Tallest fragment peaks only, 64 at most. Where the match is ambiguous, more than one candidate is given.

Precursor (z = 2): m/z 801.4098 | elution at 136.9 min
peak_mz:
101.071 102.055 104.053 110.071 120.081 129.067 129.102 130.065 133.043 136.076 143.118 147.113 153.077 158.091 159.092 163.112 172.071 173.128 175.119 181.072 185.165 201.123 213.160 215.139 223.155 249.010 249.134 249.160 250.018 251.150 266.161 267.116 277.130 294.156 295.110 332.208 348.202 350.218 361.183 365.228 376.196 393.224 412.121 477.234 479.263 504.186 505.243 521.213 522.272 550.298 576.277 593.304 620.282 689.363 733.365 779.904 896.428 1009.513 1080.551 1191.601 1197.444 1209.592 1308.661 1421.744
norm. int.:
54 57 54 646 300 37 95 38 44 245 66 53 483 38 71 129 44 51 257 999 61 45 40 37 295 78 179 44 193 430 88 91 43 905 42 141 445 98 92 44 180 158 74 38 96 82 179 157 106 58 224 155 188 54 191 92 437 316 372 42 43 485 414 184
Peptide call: [Carbamyl]-HLVEALYLVC[Carbamidomethyl]GER (0.99)
Modifications: carbamylation on the N-terminus and carbamidomethylation on C10
Formula: C70H112N20O21S
Precursor error: +1.2 ppm
Intensity explained: 63%
Cleavages seen: 11 of 12
Identified fragments:
ion	m/z
b1	181.072
b2	294.156
Imm-H	110.071
y10	1209.592
a1	153.077
y7	896.428
y11	1308.661
y9	1080.551
y8	1009.513
y1	175.119
Imm-Y	136.076
y6	733.365
y5	620.282
y12	1421.744
b3	393.224
y4	521.213
b5	593.304
b4	522.272
y3	361.183
a2	266.161
y4-NH3	504.186
int LV-CO	185.165
Imm-E	102.055
a3	365.228
Imm-C(cam)	133.043
int LV	213.160
int EALY	477.234
y1-NH3	158.091

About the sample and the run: The sample was sourced from Homo sapiens. The data were collected using HCD fragmentation.